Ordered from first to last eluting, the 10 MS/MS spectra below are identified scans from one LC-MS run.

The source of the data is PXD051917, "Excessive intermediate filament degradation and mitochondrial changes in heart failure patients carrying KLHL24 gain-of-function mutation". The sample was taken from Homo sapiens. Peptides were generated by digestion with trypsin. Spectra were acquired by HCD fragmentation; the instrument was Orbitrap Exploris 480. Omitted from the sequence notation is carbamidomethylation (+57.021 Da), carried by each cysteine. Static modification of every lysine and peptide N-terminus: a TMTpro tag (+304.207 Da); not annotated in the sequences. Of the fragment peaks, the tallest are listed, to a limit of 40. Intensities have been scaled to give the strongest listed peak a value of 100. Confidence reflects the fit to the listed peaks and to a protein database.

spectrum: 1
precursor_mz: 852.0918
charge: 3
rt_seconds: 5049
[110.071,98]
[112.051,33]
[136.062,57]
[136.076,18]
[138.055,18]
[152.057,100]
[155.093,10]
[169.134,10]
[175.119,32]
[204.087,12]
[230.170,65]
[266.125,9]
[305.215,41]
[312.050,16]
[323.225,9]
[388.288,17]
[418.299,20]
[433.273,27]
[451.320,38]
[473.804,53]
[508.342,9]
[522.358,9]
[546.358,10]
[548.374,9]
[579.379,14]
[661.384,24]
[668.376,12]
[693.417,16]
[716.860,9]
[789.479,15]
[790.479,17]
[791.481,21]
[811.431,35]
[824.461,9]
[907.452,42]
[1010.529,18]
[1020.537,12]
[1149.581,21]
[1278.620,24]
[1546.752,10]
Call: QLDMDLEEHQGEMNQK with an M+1 precursor
P(correct): 99%
Mods: only the fixed ones | Formula: C94[13C]14H175N25[15N]4O37S2 | Calculated mass: 2552.2496 Da | Bonds covered: 12 of 15 | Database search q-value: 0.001 | Organism: Homo sapiens | Observed mass: 2553.254 Da (M+1 peak)
Assignments: 110.071 [immonium H] | 907.452 [b5] | 305.215 [intact tag] | 451.320 [y1] | 433.273 [b1] | 661.384 [b3] | 1278.620 [b8] | 1149.581 [b7] | 1010.529 [y6] | 693.417 [y3] | 579.379 [y2] | 1020.537 [b6] | 546.358 [b2] | 824.461 [y4]

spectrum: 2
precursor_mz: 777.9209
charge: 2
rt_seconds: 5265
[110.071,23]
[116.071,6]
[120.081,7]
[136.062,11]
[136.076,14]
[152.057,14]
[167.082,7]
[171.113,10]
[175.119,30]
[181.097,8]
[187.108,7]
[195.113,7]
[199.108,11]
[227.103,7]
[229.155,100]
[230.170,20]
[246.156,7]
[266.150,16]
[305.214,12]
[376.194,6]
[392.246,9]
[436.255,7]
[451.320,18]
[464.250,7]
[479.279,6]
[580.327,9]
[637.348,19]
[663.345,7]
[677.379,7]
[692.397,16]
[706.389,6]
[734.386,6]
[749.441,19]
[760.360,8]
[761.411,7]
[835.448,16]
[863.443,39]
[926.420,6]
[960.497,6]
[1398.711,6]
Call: SSTGPEPPAPTPL
P(correct): 99%
Mods: only the fixed ones | Formula: C63[13C]7H112N14[15N]2O23 | Calculated mass: 1553.8262 Da | Bonds covered: 7 of 12 | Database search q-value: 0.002 | Organism: Homo sapiens | Observed mass: 1553.827 Da
Assignments: 229.155 [y2] | 863.443 [b6] | 637.348 [b4] | 692.397 [y7] | 835.448 [a6] | 266.150 [internal-PPA] | 305.214 [intact tag] | 580.327 [b3] | 392.246 [b1] | 464.250 [internal-PPAPT] | 960.497 [b7] | 479.279 [b2]

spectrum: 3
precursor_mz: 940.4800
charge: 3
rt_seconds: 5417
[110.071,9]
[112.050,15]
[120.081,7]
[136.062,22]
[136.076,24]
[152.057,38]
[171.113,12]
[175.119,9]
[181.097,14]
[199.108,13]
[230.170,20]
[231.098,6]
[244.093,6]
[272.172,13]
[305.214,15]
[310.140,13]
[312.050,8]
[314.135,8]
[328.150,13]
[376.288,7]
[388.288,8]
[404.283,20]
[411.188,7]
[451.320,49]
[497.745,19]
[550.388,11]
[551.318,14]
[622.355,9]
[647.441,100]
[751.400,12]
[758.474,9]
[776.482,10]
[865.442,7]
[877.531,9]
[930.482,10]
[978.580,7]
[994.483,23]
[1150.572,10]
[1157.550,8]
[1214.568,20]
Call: VM[+15.9949]AENEYGIGEPTETTEPVK with an M+1 precursor
P(correct): 99%
Mods: oxidation on M2 | Formula: C110[13C]14H198N24[15N]4O43S | Calculated mass: 2817.4239 Da | Bonds covered: 14 of 19 | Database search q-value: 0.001 | Organism: Homo sapiens | Observed mass: 2818.418 Da (M+1 peak)
Assignments: 647.441 [y3] | 451.320 [y1] | 136.076 [immonium Y] | 994.483 [b6] | 1214.568 [b8] | 404.283 [b1] | 305.214 [intact tag] | 181.097 [internal-PT-H2O] | 551.318 [b2] | 310.140 [internal-EPT-H2O] | 199.108 [internal-PT] | 328.150 [internal-EPT] | 751.400 [b4] | 171.113 [internal-GI] | 550.388 [y2] | 776.482 [y4] | 1150.572 [b8-CH4SO] | 930.482 [b6-CH4SO] | 622.355 [b3] | 877.531 [y5] | 758.474 [y4-H2O] | 1157.550 [b7] | 376.288 [a1] | 865.442 [b5] | 978.580 [y6] | 244.093 [internal-EN] | 231.098 [internal-TE]

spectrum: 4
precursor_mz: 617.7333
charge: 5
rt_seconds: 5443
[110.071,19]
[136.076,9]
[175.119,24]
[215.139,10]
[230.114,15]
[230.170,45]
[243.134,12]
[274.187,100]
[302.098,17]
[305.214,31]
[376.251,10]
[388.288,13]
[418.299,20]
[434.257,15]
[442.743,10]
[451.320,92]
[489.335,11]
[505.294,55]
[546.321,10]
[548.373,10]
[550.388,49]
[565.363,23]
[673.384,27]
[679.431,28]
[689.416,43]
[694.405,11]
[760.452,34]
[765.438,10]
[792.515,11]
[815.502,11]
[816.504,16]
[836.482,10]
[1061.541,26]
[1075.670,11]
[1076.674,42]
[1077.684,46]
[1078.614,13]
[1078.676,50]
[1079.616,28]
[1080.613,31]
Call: EAPATQASSTTQLTDTQVLAAENK with an M+1 precursor
P(correct): 90%
Mods: only the fixed ones | Formula: C118[13C]14H221N31[15N]4O48 | Calculated mass: 3082.6279 Da | Bonds covered: 8 of 23 | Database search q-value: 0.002 | Organism: Homo sapiens | Observed mass: 3083.630 Da (M+1 peak)
Assignments: 451.320 [y1] | 505.294 [b2] | 305.214 [intact tag] | 673.384 [b4] | 565.363 [y2] | 434.257 [b1] | 694.405 [y3] | 836.482 [y5] | 765.438 [y4]

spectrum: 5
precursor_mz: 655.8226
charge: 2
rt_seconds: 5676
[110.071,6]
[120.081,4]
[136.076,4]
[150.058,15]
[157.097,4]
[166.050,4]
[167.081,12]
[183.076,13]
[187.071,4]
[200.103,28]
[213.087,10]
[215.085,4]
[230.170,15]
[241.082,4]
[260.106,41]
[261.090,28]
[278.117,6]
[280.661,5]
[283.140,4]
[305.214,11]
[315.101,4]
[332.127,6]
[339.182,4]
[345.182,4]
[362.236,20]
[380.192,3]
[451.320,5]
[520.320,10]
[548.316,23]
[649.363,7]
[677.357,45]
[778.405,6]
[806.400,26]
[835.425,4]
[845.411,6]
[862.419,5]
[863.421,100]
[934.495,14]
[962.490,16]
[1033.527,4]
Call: GWEEGVAQM
P(correct): 99%
Mods: only the fixed ones | Formula: C51[13C]7H88N12[15N]2O18S | Calculated mass: 1309.6297 Da | Bonds covered: 8 of 8 | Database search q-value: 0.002 | Organism: Homo sapiens | Observed mass: 1309.631 Da
Assignments: 863.421 [b5] | 677.357 [b3] | 260.106 [y2-H2O] | 261.090 [y2-NH3] | 200.103 [internal-AQ] | 806.400 [b4] | 548.316 [b2] | 362.236 [b1] | 962.490 [b6] | 150.058 [y1] | 934.495 [a6] | 305.214 [intact tag] | 520.320 [a2] | 649.363 [a3] | 332.127 [y3-NH3] | 845.411 [b5-H2O] | 778.405 [a4] | 278.117 [y2] | 157.097 [internal-GV] | 1033.527 [b7] | 187.071 [internal-EG] | 835.425 [a5]

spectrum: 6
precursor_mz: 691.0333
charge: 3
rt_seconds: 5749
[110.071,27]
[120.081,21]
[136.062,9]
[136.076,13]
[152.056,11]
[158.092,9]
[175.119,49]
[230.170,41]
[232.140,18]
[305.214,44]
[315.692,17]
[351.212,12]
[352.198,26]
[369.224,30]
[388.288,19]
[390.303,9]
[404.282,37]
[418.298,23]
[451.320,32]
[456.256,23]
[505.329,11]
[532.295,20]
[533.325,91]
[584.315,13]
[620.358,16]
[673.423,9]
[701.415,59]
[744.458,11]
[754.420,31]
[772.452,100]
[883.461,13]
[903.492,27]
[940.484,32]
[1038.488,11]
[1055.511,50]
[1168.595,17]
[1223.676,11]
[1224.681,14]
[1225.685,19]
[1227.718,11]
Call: VEPAAMLN[+0.9840]GEGLQSPPR
P(correct): 99%
Mods: deamidation on N8 | Formula: C83[13C]7H148N22[15N]2O29S | Calculated mass: 2070.0740 Da | Bonds covered: 13 of 16 | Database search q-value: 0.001 | Organism: Homo sapiens | Observed mass: 2070.078 Da
Assignments: 772.452 [b5] | 533.325 [b2] | 701.415 [b4] | 1055.511 [y10] | 175.119 [y1] | 305.214 [intact tag] | 404.282 [b1] | 940.484 [y9] | 754.420 [y7] | 369.224 [y3] | 903.492 [b6] | 352.198 [y3-NH3] | 456.256 [y4] | 1168.595 [y11] | 584.315 [y5] | 883.461 [y8] | 351.212 [y3-H2O] | 505.329 [a2] | 1038.488 [y10-NH3] | 744.458 [a5] | 673.423 [a4] | 158.092 [y1-NH3]

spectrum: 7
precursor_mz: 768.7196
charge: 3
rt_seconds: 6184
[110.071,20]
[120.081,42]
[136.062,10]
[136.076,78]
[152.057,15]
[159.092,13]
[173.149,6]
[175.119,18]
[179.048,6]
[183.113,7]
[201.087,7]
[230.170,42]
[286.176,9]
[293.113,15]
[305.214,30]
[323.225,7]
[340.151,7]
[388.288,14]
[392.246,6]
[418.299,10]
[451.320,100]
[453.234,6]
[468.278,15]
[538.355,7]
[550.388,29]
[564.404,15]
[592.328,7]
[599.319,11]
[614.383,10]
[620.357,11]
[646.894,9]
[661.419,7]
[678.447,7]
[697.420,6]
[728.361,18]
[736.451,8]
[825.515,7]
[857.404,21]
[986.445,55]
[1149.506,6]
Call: YMEEEYEAEFQVK with an M+1 precursor
P(correct): 99%
Mods: only the fixed ones | Formula: C92[13C]14H157N17[15N]4O33S | Calculated mass: 2302.1324 Da | Bonds covered: 10 of 12 | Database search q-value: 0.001 | Organism: Homo sapiens | Observed mass: 2303.137 Da (M+1 peak)
Assignments: 451.320 [y1] | 136.076 [immonium Y] | 986.445 [b5] | 120.081 [immonium F] | 305.214 [intact tag] | 550.388 [y2] | 857.404 [b4] | 728.361 [b3] | 468.278 [b1] | 293.113 [internal-EY] | 599.319 [b2] | 825.515 [y4] | 661.419 [y3-NH3] | 201.087 [internal-EA] | 678.447 [y3] | 1149.506 [b6]

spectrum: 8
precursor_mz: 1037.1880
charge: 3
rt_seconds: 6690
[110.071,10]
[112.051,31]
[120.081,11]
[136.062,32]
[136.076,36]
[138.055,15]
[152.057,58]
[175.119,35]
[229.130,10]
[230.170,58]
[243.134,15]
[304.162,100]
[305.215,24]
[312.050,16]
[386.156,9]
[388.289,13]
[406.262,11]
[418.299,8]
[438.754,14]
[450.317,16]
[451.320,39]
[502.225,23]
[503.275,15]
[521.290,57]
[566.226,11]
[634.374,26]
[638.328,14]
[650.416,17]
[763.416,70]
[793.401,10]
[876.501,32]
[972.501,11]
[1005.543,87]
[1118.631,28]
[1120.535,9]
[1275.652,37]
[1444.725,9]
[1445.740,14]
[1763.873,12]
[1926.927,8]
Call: TDIELEIYGMEGIPEKDM[+15.9949]DER with an M+2 precursor
P(correct): 90%
Mods: oxidation on M18 | Formula: C121[13C]14H217N27[15N]4O47S2 | Calculated mass: 3106.5336 Da | Bonds covered: 10 of 20 | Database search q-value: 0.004 | Organism: Homo sapiens | Observed mass: 3108.542 Da (M+2 peak)
Assignments: 304.162 [y2] | 1005.543 [b6] | 763.416 [b4] | 521.290 [b2] | 1275.652 [y8-CH4SO] | 136.076 [immonium Y] | 175.119 [y1] | 876.501 [b5] | 1118.631 [b7] | 634.374 [b3] | 305.215 [intact tag] | 502.225 [y4-CH4SO] | 243.134 [internal-IE] | 503.275 [b2-H2O] | 406.262 [b1] | 566.226 [y4]

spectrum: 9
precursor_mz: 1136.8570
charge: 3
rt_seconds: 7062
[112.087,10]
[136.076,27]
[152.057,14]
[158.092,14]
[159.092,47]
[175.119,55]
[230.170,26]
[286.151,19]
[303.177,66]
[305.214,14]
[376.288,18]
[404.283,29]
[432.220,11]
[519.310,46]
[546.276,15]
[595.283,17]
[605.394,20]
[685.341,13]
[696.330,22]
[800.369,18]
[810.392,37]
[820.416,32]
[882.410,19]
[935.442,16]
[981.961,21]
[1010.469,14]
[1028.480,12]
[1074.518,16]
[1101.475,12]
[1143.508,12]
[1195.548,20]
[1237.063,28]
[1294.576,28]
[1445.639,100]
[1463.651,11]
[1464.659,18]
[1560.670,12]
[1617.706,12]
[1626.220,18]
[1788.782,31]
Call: VDWDDRWINDVEDSYGQQWTYEQR with an M+1 precursor
P(correct): 99%
Mods: only the fixed ones | Formula: C145[13C]7H212N38[15N]2O50 | Calculated mass: 3406.5452 Da | Bonds covered: 16 of 23 | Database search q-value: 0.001 | Organism: Homo sapiens | Observed mass: 3407.549 Da (M+1 peak)
Assignments: 1445.639 [y11] | 303.177 [y2] | 175.119 [y1] | 159.092 [immonium W] | 519.310 [b2] | 810.392 [b10^2] | 820.416 [b4] | 1788.782 [y14] | 404.283 [b1] | 1237.063 [y19^2] | 1294.576 [y20^2] | 136.076 [immonium Y] | 696.330 [y5] | 981.961 [b13^2] | 1195.548 [y9] | 882.410 [y6] | 286.151 [y2-NH3] | 376.288 [a1] | 595.283 [y4] | 1074.518 [b6-NH3] | 935.442 [b5] | 546.276 [b6^2] | 158.092 [y1-NH3] | 305.214 [intact tag] | 1010.469 [y7] | 1560.670 [y12] | 432.220 [y3] | 112.087 [immonium R-NH3]

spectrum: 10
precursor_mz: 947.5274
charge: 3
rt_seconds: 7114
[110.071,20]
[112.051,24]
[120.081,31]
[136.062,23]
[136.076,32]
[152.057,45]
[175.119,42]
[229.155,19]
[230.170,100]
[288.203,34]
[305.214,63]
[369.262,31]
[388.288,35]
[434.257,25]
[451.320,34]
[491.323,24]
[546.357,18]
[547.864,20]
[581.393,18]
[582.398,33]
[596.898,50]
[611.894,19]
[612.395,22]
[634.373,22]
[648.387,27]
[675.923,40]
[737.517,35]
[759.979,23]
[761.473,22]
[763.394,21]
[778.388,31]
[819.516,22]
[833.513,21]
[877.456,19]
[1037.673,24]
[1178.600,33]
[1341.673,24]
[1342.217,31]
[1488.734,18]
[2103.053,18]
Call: KPFLQQFYSQTVSTASELR with an M+2 precursor
P(correct): 90%
Mods: only the fixed ones | Formula: C117[13C]14H206N28[15N]4O37 | Calculated mass: 2837.5573 Da | Bonds covered: 10 of 18 | Observed mass: 2839.560 Da (M+2 peak)
Assignments: 305.214 [intact tag] | 175.119 [y1] | 675.923 [b6^2] | 737.517 [b1] | 288.203 [y2] | 1178.600 [y11] | 136.076 [immonium Y] | 369.262 [b1^2] | 120.081 [immonium F] | 491.323 [b3^2] | 1341.673 [y12] | 612.395 [b5^2 iso1] | 763.394 [y7] | 547.864 [b4^2] | 611.894 [b5^2] | 1488.734 [y13]